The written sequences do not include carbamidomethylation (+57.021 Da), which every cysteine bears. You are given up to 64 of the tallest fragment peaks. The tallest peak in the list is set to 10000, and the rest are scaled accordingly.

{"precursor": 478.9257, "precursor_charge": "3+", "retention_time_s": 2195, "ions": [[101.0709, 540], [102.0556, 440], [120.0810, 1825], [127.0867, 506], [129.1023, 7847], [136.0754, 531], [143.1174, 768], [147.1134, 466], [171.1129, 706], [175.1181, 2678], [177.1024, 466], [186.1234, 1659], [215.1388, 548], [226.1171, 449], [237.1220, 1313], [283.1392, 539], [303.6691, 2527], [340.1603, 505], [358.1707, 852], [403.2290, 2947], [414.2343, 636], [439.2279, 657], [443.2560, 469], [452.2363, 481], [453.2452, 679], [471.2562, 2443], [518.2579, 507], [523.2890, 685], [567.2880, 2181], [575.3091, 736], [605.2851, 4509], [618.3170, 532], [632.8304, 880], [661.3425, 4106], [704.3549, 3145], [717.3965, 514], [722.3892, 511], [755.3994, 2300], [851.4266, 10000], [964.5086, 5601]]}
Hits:
  IGDGKIFVSDVER	99%
Matched intensity: 65%
Backbone bonds with an ion: 10 of 12
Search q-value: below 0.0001
Observed mass: 1433.755 Da
Matched peaks: 102.0556 [imm. E], 120.0810 [imm. F], 143.1174 [a2], 171.1129 [b2], 175.1181 [y1], 186.1234 [internal GK], 358.1707 [internal GDGK], 403.2290 [y3], 414.2343 [internal DGKI], 453.2452 [b5-H2O], 471.2562 [b5], 518.2579 [y4], 575.3091 [y10++], 605.2851 [y5], 632.8304 [y11++], 661.3425 [y12++], 704.3549 [y6], 851.4266 [y7], 964.5086 [y8]

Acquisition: The specimen is from Burkholderia sp. H5.7(2011). Cell pellets lysed in SDS buffer with freeze-thaw and bead beating; SDS-PAGE lanes cut into four sections, in-gel trypsin digestion; nanoLC C18 60 min gradient, Q Exactive HF data-dependent MS/MS; three technical replicates. Recorded for this sample: strain: SRS-46; genome: SAMN08567954; material: cells; treatment: untreated (no uranium); dose: 0 µM uranium; time: 1 day; medium: 4 M medium with 0.04% yeast extract. The proteins had been digested by trypsin.